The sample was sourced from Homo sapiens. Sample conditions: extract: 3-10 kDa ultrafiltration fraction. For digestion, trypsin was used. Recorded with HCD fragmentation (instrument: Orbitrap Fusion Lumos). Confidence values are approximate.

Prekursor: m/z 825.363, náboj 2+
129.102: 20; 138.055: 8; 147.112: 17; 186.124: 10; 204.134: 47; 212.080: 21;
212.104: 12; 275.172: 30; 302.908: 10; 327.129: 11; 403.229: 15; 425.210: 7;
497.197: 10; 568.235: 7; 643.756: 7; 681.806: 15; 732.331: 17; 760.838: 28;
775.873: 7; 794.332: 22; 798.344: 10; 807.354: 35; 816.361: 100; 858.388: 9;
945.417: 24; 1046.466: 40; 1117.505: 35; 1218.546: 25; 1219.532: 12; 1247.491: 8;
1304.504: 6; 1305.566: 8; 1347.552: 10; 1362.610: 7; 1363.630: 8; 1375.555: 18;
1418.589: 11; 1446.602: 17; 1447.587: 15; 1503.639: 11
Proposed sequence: no reliable match
Precursor neutral mass: 1648.711 Da